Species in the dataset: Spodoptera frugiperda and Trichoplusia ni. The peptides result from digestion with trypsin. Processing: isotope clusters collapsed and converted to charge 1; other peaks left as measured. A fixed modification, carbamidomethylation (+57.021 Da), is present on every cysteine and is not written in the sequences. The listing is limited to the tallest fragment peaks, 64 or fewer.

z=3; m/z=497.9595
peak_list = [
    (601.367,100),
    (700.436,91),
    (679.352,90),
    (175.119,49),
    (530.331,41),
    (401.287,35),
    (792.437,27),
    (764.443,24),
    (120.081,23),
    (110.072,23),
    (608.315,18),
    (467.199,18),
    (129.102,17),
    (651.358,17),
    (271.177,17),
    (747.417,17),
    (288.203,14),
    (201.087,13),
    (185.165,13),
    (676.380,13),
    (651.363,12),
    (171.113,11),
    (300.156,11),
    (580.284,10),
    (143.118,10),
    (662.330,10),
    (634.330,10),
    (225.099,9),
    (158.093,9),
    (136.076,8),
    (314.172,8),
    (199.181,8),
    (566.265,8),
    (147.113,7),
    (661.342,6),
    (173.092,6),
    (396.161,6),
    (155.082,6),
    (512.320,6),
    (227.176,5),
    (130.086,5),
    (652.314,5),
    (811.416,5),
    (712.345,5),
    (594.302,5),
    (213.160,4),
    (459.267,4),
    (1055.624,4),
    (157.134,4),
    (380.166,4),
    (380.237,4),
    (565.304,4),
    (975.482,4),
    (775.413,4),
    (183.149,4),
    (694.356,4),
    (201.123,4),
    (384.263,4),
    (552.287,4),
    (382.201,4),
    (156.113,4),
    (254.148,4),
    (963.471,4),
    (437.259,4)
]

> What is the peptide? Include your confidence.
- LVSHGNAIVAEILR	99%

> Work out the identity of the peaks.
175.119  y1
288.203  y2
401.287  y3
530.331  y4
601.367  y5
700.436  y6
1055.624  y10
213.160  b2
608.315  b6
679.352  b7
792.437  b8
158.093  y1-17
271.177  y2-17
384.263  y3-17
512.320  y4-18
661.342  b7-18
662.330  b7-17
775.413  b8-17
185.165  a2
651.358  a7
764.443  a8
143.118  int(VA-28)
171.113  int(VA)
173.092  int(AE-28)
199.181  int(IL-28)
201.087  int(AE)
225.099  int(SH)
227.176  int(IL)
300.156  int(VAE)
314.172  int(AEI)
380.166  int(HGNA)
396.161  int(SHGN)
110.072  immonium H